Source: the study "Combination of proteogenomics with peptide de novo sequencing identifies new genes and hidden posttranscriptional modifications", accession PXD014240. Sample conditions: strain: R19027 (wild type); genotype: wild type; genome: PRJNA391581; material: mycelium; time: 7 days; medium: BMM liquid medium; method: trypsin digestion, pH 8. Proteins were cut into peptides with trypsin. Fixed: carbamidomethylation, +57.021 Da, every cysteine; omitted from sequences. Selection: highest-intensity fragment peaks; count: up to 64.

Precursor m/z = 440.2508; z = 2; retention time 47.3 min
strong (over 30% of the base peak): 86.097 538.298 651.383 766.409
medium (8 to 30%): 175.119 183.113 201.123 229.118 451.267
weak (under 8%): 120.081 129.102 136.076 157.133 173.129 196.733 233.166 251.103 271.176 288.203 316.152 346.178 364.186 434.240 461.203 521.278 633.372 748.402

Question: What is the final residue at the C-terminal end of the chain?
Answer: Arginine, i.e. R.

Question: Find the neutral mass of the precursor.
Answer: The m/z less the proton mass (1.00728), all multiplied by 2, is 878.487 Da.

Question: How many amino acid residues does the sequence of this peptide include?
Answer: It has 7 residues.

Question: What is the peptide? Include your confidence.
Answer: {"LDLSYIR": "99%"}

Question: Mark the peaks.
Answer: Imm-L/I 86.10, y5 651.38, y4 538.30, y6 766.41, a2 201.12, b2 229.12, y3 451.27, y1 175.12, y2-NH3 271.18, y2 288.20, y6-H2O 748.40, internal-LSY-H2O 346.18, Imm-Y 136.08, y3-NH3 434.24, internal-SY 251.10, internal-LSY 364.19, y5-H2O 633.37, internal-DLS 316.15

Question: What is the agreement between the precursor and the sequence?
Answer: The computed m/z is 440.2504; the error is therefore +1.0 ppm.

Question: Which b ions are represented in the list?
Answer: b2.

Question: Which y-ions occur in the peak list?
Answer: y1, y2, y3, y4, y5 and y6.